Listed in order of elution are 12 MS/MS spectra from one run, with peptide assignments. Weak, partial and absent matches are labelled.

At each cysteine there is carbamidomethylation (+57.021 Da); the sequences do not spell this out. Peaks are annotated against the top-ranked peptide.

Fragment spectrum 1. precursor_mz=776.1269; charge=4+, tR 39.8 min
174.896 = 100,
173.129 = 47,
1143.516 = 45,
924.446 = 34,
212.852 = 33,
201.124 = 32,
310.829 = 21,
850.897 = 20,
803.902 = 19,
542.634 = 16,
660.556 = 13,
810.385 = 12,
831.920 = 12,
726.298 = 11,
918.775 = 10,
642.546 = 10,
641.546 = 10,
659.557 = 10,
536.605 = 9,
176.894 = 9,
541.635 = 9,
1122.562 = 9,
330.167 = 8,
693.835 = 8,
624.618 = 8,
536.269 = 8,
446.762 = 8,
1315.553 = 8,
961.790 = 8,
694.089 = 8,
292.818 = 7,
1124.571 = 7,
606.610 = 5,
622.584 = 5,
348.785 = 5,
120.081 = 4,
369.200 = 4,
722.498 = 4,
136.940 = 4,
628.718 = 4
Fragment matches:
| m/z | ion |
|---|---|
| 369.20 | y3 |
| 810.39 | y8 |
| 1122.56 | y11 |
| 803.90 | y16²⁺ |
| 536.27 | y16³⁺ |
| 924.45 | y29³⁺ |
| 201.12 | b2 |
| 330.17 | b3 |
| 173.13 | a2 |
| 120.08 | Imm-F |
| 536.61 | y16³⁺ iso1 |
Peptide: SLEPAENVHGAGGGAFPASQTPSKPASADGHR as its M+1 isotope
Estimated confidence: tentative

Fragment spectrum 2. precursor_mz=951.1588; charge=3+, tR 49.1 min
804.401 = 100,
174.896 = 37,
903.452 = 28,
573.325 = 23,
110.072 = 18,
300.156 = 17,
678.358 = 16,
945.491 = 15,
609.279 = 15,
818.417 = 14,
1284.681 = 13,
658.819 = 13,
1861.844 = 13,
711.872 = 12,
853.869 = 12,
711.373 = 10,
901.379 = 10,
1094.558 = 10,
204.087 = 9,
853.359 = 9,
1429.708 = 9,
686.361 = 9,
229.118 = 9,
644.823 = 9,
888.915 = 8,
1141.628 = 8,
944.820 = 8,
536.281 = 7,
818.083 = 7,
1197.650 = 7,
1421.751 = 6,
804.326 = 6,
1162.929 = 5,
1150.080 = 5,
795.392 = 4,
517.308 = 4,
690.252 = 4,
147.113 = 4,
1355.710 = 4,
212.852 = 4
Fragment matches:
| m/z | ion |
|---|---|
| 147.11 | y1 |
| 573.33 | y5 |
| 1197.65 | y10 |
| 1284.68 | y11 |
| 1421.75 | y12 |
| 711.37 | y12²⁺ |
| 229.12 | b2 |
| 300.16 | b3 |
| 536.28 | b5 |
| 609.28 | b12²⁺ |
| 658.82 | b13²⁺ |
| 1429.71 | b14 |
| 804.40 | b8-H2O |
| 903.45 | b18-H2O²⁺ |
| 944.82 | precursor-H2O³⁺ |
| 110.07 | Imm-H |
| 711.87 | y12²⁺ iso1 |
Peptide: DLAVHQTGHNSGVIHSGIYYKPESLK as its M+1 isotope
Estimated confidence: fairly confident
Modified residues: none
Organism: Homo sapiens

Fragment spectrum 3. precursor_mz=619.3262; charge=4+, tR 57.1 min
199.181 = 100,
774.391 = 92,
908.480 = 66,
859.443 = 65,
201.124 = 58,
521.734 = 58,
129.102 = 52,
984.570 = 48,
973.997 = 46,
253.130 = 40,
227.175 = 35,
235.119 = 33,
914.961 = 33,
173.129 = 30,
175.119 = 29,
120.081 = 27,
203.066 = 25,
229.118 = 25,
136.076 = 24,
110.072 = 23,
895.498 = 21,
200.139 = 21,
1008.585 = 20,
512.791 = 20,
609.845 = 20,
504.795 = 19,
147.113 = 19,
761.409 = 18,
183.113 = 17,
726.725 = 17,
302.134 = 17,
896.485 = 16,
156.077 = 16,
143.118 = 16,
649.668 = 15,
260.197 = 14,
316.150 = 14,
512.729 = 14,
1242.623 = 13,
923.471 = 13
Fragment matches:
| m/z | ion |
|---|---|
| 175.12 | y1 |
| 1242.62 | y10 |
| 774.39 | y13²⁺ |
| 859.44 | y15²⁺ |
| 923.47 | y16²⁺ |
| 974.00 | y17²⁺ |
| 649.67 | y17³⁺ |
| 227.18 | b2 |
| 200.14 | y3-NH3²⁺ |
| 914.96 | y16-NH3²⁺ |
| 199.18 | a2 |
| 302.13 | int SDV |
| 316.15 | int LSD |
| 110.07 | Imm-H |
Peptide: ILSDVTQGLPHAHSACLEELKR
Estimated confidence: fairly confident
Modified residues: only the fixed ones
Precursor mass error: +0.4 ppm
Organism: Homo sapiens

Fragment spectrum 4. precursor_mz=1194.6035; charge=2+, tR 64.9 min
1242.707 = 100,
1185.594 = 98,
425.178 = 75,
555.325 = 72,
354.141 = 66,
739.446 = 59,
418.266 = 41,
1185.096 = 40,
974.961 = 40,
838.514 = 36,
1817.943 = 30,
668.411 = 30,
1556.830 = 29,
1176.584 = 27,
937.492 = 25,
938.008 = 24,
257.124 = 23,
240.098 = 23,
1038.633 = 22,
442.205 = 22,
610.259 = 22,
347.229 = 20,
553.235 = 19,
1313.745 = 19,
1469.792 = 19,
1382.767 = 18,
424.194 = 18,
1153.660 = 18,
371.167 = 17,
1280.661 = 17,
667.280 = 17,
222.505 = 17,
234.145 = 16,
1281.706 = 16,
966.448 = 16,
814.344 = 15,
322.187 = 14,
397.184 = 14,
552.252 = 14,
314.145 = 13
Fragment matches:
| m/z | ion |
|---|---|
| 234.15 | y2 |
| 347.23 | y3 |
| 418.27 | y4 |
| 555.33 | y5 |
| 668.41 | y6 |
| 739.45 | y7 |
| 838.51 | y8 |
| 1038.63 | y10 |
| 1153.66 | y11 |
| 1281.71 | y12 |
| 1382.77 | y13 |
| 1469.79 | y14 |
| 1556.83 | y15 |
| 1817.94 | y18 |
| 257.12 | b2 |
| 371.17 | b3 |
| 442.21 | b4 |
| 240.10 | b2-NH3 |
| 354.14 | b3-NH3 |
| 424.19 | b4-H2O |
| 425.18 | b4-NH3 |
| 552.25 | b5-H2O |
| 553.24 | b5-NH3 |
| 610.26 | b6-NH3 |
| 667.28 | b7-NH3 |
| 814.34 | b8-NH3 |
| 1185.10 | precursor-H2O²⁺ |
| 1185.59 | precursor-NH3²⁺ |
| 314.15 | int QNA |
| 322.19 | int ALH |
Peptide: QQNAQGGFSSTQDTVVALHALSK as its M+1 isotope
Estimated confidence: fairly confident
Modified residues: none
Organism: Homo sapiens

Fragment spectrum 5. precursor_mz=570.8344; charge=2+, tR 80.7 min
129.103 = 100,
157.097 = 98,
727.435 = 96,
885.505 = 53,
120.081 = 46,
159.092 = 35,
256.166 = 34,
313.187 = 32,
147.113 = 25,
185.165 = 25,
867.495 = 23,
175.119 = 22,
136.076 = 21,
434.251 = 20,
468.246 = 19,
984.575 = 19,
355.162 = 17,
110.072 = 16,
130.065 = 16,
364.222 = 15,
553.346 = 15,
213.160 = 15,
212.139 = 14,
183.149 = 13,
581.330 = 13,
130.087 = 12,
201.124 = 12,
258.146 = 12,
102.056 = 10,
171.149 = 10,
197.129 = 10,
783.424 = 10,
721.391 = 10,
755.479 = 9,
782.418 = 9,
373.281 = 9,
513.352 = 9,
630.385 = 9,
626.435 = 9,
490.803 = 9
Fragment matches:
| m/z | ion |
|---|---|
| 147.11 | y1 |
| 373.28 | y3 |
| 630.39 | y6 |
| 727.44 | y7 |
| 364.22 | y7²⁺ |
| 885.51 | y9 |
| 984.58 | y10 |
| 157.10 | b1 |
| 256.17 | b2 |
| 313.19 | b3 |
| 130.09 | y1-NH3 |
| 867.50 | y9-H2O |
| 434.25 | y9-H2O²⁺ |
| 129.10 | a1 |
| 258.15 | int VGT |
| 355.16 | int PGAE |
| 468.25 | int PGAEL |
| 581.33 | int PGAELL |
| 102.06 | Imm-E |
Peptide: (carb)-LVGTPGAELLK
Estimated confidence: confident
Modified residues: carbamylation on the N-terminus
Precursor mass error: -0.7 ppm
Organism: Homo sapiens

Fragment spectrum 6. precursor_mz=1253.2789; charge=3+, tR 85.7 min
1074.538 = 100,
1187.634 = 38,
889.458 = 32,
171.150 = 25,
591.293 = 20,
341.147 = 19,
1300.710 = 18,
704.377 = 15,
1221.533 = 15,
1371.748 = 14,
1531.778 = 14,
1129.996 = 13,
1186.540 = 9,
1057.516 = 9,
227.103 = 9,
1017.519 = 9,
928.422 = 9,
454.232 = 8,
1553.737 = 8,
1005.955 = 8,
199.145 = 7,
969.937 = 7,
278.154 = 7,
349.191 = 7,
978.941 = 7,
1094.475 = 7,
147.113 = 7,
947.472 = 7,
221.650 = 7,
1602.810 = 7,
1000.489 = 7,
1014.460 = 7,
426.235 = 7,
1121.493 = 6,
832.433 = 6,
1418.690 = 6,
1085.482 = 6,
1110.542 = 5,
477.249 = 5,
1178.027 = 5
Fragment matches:
| m/z | ion |
|---|---|
| 147.11 | y1 |
| 278.15 | y2 |
| 349.19 | y3 |
| 477.25 | y4 |
| 591.29 | y5 |
| 704.38 | y6 |
| 832.43 | y7 |
| 889.46 | y8 |
| 1017.52 | y9 |
| 1074.54 | y10 |
| 1187.63 | y11 |
| 1300.71 | y12 |
| 1371.75 | y13 |
| 1531.78 | y14 |
| 1602.81 | y15 |
| 199.15 | b2 |
| 1000.49 | y9-NH3 |
| 1057.52 | y10-NH3 |
| 171.15 | a2 |
| 227.10 | int PE |
| 341.15 | int PEN |
| 454.23 | int PENL |
Peptide: VVPENLGLQEGTHELCYNTACALIGQGQLNQAMK as its M+1 isotope
Estimated confidence: fairly confident
Modified residues: only the fixed ones
Organism: Homo sapiens

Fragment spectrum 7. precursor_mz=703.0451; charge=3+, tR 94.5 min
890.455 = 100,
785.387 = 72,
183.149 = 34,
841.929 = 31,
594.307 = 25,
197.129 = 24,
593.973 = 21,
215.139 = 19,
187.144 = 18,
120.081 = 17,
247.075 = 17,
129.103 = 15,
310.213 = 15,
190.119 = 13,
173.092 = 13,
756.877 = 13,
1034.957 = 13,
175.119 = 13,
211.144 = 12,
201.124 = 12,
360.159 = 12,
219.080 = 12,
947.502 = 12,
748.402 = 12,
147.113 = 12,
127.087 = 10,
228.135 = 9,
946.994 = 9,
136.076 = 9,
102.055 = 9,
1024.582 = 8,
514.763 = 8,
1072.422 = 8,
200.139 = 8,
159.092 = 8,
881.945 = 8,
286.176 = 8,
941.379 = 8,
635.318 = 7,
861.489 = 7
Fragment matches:
| m/z | ion |
|---|---|
| 175.12 | y1 |
| 514.76 | y7²⁺ |
| 756.88 | y13²⁺ |
| 785.39 | y14²⁺ |
| 841.93 | y15²⁺ |
| 890.46 | y16²⁺ |
| 593.97 | y16³⁺ |
| 946.99 | y17²⁺ |
| 215.14 | b2 |
| 881.95 | y16-NH3²⁺ |
| 197.13 | b2-H2O |
| 310.21 | b3-H2O |
| 187.14 | a2 |
| 183.15 | int LP-CO |
| 211.14 | int LP |
| 228.14 | int LGG |
| 102.06 | Imm-E |
| 136.08 | Imm-Y |
| 594.31 | y16³⁺ iso1 |
| 947.50 | y17²⁺ iso1 |
Peptide: LTLPLGGAAAVDEYLEYRR
Estimated confidence: fairly confident
Modified residues: none
Precursor mass error: +1.2 ppm
Organism: Homo sapiens

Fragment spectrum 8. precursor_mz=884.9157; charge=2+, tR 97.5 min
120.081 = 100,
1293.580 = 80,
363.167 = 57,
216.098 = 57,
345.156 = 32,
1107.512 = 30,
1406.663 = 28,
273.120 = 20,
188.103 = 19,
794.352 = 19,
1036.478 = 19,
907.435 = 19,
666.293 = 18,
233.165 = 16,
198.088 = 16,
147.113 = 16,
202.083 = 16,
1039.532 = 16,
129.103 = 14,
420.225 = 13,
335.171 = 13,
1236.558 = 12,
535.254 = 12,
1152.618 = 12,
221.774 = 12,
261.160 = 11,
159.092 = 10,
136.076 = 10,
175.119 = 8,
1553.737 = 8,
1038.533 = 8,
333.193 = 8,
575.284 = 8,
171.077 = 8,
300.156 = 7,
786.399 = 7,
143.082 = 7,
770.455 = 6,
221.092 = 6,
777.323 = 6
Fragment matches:
| m/z | ion |
|---|---|
| 147.11 | y1 |
| 333.19 | y2 |
| 420.23 | y3 |
| 535.25 | y4 |
| 666.29 | y5 |
| 794.35 | y6 |
| 907.44 | y7 |
| 1036.48 | y8 |
| 1107.51 | y9 |
| 1236.56 | y10 |
| 1293.58 | y11 |
| 1406.66 | y12 |
| 1553.74 | y13 |
| 216.10 | b2 |
| 363.17 | b3 |
| 129.10 | y1-H2O |
| 777.32 | y6-NH3 |
| 198.09 | b2-H2O |
| 345.16 | b3-H2O |
| 188.10 | a2 |
| 335.17 | a3 |
| 233.17 | int FL-CO |
| 261.16 | int FL |
| 300.16 | int LGE |
| 120.08 | Imm-F |
| 159.09 | Imm-W |
Peptide: NTFLGEAEIQMDSWK
Estimated confidence: confident
Modified residues: none
Precursor mass error: +1.7 ppm
Organism: Homo sapiens

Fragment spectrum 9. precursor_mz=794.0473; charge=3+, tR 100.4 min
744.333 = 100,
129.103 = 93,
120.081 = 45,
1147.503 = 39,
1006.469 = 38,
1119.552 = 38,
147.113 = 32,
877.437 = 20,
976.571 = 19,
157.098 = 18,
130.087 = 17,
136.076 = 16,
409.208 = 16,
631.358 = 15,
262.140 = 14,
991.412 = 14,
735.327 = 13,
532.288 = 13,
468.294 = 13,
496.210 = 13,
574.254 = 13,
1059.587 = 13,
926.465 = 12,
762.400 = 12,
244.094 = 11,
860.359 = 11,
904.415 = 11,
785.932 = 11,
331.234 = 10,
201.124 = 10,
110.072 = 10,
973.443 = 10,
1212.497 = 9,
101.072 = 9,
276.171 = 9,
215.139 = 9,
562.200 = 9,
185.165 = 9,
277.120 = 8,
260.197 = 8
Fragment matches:
| m/z | ion |
|---|---|
| 147.11 | y1 |
| 260.20 | y2 |
| 331.23 | y3 |
| 468.29 | y4 |
| 631.36 | y5 |
| 762.40 | y6 |
| 1006.47 | y8 |
| 1119.55 | y9 |
| 157.10 | b2 |
| 904.42 | b9 |
| 1147.50 | b11 |
| 574.25 | b11²⁺ |
| 130.09 | y1-NH3 |
| 129.10 | a2 |
| 244.09 | int QD |
| 277.12 | int FE |
| 101.07 | Imm-Q |
| 110.07 | Imm-H |
| 120.08 | Imm-F |
| 136.08 | Imm-Y |
Peptide: GVNGGKDFEQDILEDMYHAIK as its M+1 isotope
Estimated confidence: fairly confident
Modified residues: none
Organism: Homo sapiens

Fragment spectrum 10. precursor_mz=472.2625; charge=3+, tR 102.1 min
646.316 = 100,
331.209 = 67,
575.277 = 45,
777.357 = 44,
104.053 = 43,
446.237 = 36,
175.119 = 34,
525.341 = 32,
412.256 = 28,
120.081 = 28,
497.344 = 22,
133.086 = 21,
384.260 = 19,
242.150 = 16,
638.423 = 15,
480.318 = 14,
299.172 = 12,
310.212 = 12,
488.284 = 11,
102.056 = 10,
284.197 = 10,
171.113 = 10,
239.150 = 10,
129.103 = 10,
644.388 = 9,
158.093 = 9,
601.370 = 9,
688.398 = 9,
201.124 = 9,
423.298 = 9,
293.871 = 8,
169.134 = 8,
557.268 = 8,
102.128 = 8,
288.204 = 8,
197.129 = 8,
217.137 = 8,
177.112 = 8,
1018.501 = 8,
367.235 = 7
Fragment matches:
| m/z | ion |
|---|---|
| 175.12 | y1 |
| 331.21 | y3 |
| 446.24 | y4 |
| 575.28 | y5 |
| 646.32 | y6 |
| 777.36 | y7 |
| 1018.50 | y10 |
| 171.11 | b2 |
| 284.20 | b3 |
| 525.34 | b6 |
| 638.42 | b7 |
| 158.09 | y1-NH3 |
| 557.27 | y5-H2O |
| 497.34 | a6 |
| 242.15 | int LGA |
| 102.06 | Imm-E |
| 104.05 | Imm-M |
Peptide: LGLLGALMAEDGVR
Estimated confidence: confident
Modified residues: none
Precursor mass error: +0.5 ppm
Organism: Homo sapiens

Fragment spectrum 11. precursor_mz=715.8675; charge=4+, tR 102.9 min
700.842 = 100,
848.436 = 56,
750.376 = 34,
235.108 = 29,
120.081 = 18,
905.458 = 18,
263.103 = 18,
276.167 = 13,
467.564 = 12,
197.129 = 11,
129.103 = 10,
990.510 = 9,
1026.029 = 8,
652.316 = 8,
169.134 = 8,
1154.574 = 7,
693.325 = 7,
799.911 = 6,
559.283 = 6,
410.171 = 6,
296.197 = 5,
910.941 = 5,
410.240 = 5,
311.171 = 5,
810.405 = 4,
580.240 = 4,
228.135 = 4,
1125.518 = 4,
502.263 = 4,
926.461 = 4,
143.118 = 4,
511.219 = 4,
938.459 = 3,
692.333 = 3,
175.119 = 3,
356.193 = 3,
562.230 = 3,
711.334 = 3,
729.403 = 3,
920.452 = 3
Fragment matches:
| m/z | ion |
|---|---|
| 175.12 | y1 |
| 276.17 | y2 |
| 502.26 | y4 |
| 729.40 | y6 |
| 559.28 | y10²⁺ |
| 652.32 | y12²⁺ |
| 700.84 | y13²⁺ |
| 467.56 | y13³⁺ |
| 750.38 | y14²⁺ |
| 799.91 | y15²⁺ |
| 848.44 | y16²⁺ |
| 905.46 | y17²⁺ |
| 990.51 | y19²⁺ |
| 1026.03 | y20²⁺ |
| 263.10 | b2 |
| 410.17 | b3 |
| 511.22 | b4 |
| 711.33 | b6 |
| 810.41 | b7 |
| 938.46 | b9 |
| 692.33 | y13-NH3²⁺ |
| 580.24 | b5-H2O |
| 693.33 | b6-H2O |
| 920.45 | b9-H2O |
| 235.11 | a2 |
| 169.13 | int PV-CO |
| 197.13 | int PV |
| 228.14 | int IN |
| 296.20 | int PVV |
| 311.17 | int NPV |
| 356.19 | int AGIN |
| 410.24 | int NPVV |
| 120.08 | Imm-F |
Peptide: DFFTSLVAGINPVVPGETSAEARPETR
Estimated confidence: confident
Modified residues: none
Precursor mass error: +0.2 ppm
Organism: Homo sapiens

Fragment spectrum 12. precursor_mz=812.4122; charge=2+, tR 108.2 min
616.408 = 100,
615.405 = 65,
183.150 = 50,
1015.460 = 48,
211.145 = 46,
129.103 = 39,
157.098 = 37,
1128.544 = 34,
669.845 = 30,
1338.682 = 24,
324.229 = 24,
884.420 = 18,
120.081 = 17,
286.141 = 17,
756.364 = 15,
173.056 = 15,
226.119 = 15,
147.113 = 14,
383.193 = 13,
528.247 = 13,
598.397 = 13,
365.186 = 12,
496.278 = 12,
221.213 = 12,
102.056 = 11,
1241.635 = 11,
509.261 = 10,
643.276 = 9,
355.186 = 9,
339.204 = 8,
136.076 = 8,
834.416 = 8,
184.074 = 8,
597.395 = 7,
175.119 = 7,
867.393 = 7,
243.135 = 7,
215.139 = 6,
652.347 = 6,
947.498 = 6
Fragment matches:
| m/z | ion |
|---|---|
| 147.11 | y1 |
| 365.19 | y3 |
| 528.25 | y4 |
| 643.28 | y5 |
| 756.36 | y6 |
| 884.42 | y7 |
| 1015.46 | y8 |
| 1128.54 | y9 |
| 1241.64 | y10 |
| 1338.68 | y11 |
| 669.85 | y11²⁺ |
| 157.10 | b1 |
| 286.14 | b2 |
| 383.19 | b3 |
| 496.28 | b4 |
| 867.39 | y7-NH3 |
| 129.10 | a1 |
| 183.15 | int PL-CO |
| 211.15 | int PL |
| 324.23 | int PLL |
| 102.06 | Imm-E |
| 136.08 | Imm-Y |
Peptide: (carb)-LEPLLMQLDYSMK
Estimated confidence: confident
Modified residues: carbamylation on the N-terminus
Precursor mass error: +3.1 ppm
Organism: Homo sapiens

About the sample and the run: Sample: Homo sapiens. Sample conditions: material: bladder tissue; method: LC-MS/MS, Q Exactive HF. Peptides were produced with trypsin as the protease. How were the ions fragmented? By HCD.